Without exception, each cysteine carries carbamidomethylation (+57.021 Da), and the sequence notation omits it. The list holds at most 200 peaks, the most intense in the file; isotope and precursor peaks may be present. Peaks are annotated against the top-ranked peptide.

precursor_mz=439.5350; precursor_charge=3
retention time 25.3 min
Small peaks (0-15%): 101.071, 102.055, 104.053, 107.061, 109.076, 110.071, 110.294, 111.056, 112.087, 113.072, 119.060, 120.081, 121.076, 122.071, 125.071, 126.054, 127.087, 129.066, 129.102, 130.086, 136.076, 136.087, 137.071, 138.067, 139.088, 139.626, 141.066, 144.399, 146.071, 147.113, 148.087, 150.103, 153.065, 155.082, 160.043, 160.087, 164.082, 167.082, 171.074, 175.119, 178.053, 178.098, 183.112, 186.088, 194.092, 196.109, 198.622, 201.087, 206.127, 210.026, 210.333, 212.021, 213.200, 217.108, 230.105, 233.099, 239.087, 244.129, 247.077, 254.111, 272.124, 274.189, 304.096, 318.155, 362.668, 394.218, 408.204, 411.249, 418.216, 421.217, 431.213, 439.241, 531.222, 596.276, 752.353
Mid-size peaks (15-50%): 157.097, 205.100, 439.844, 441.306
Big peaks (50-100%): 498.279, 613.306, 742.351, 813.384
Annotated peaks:
y1	175.12
y2	274.19
y3	411.25
y3 2+	206.13
y4	498.28
y5	613.31
y6	742.35
y7	813.38
b2	233.10
y3-NH3	394.22
y5-NH3	596.28
y6-H2O 2+	362.67
a2	205.10
internal GV-CO	129.10
internal GV	157.10
internal AE	201.09
internal MD	247.08
internal DGV	272.12
internal MDG	304.10
immonium E	102.06
immonium M	104.05
immonium H	110.07
immonium R-NH3	112.09
Plausible peptides:
- TMDGVAEN(deam)SHVR, 0.99
Theoretical neutral mass: 1315.5827 Da
Share of listed intensity explained: 73%
Backbone bonds with an ion: 8 of 11
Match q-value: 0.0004

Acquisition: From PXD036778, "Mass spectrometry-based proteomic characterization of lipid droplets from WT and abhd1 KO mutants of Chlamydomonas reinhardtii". This one is from Chlamydomonas reinhardtii. The sample: material: isolated lipid droplets; treatment: nitrogen starvation; genotype: wild type. Digestion was done with trypsin. The experiment used Q Exactive HF as its mass spectrometer.